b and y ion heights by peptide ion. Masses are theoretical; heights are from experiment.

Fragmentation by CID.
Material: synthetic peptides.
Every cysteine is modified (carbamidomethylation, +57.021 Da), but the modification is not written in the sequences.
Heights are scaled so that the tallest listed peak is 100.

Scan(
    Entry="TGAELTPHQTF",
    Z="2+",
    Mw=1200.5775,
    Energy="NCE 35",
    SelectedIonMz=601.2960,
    mzs=[230.11, 267.13, 315.16, 359.16, 395.19, 422.22, 468.23, 472.24, 486.74, 518.76, 522.26, 532.25, 550.77, 573.29, 629.30, 670.34, 730.35, 807.40, 843.44, 935.46, 972.48, 1036.51, 1043.52],
    intensities=[6, 2, 3, 20, 3, 3, 5, 47, 3, 29, 10, 25, 6, 47, 97, 5, 100, 5, 40, 5, 16, 5, 4],
    ann=["b3+", "y2+", "y5++", "b4+", "y3+", "y7++", "b9++", "b5+", "y8++", "b10++", "y9++", "y4+", "y10++", "b6+", "y5+", "b7+", "y6+", "b8+", "y7+", "b9+", "y8+", "b10+", "y9+"]
)

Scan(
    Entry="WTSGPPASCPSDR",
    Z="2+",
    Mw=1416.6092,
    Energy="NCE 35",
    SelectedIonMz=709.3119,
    mzs=[288.13, 290.15, 375.17, 377.18, 432.19, 445.20, 474.23, 493.72, 522.23, 529.24, 565.75, 616.27, 626.29, 634.26, 697.33, 721.29, 784.36, 792.33, 889.38, 944.39, 986.44, 1043.46, 1130.49, 1231.54, 1243.50],
    intensities=[8, 1, 2, 1, 4, 3, 46, 100, 10, 1, 37, 8, 1, 23, 5, 30, 5, 8, 30, 13, 45, 30, 56, 4, 4],
    ann=["b2+", "y2+", "b3+", "y3+", "b4+", "y8++", "y4+", "y9++", "y10++", "b5+", "y11++", "y12++", "b6+", "y5+", "b7+", "y6+", "b8+", "y7+", "y8+", "b9+", "y9+", "y10+", "y11+", "y12+", "b12+"]
)

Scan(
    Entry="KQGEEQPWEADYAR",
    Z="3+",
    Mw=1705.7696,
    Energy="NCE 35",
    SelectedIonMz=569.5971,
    mzs=[246.16, 298.15, 350.67, 362.67, 399.19, 409.22, 443.22, 492.23, 504.23, 524.25, 556.75, 592.27, 595.28, 632.78, 649.79, 700.33, 724.33, 725.82, 731.32, 766.84, 789.84, 910.41, 983.46, 1007.46],
    intensities=[3, 2, 6, 1, 5, 9, 3, 16, 100, 20, 31, 15, 56, 1, 9, 52, 48, 18, 4, 3, 2, 6, 4, 9],
    ann=["y2+", "y5++", "b6++", "y6++", "b7++", "y3+", "b4+", "b8++", "y8++", "y4+", "b9++", "b10++", "y5+", "y10++", "b11++", "b6+", "y6+", "y12++", "b12++", "b13++", "y13++", "y7+", "b8+", "y8+"]
)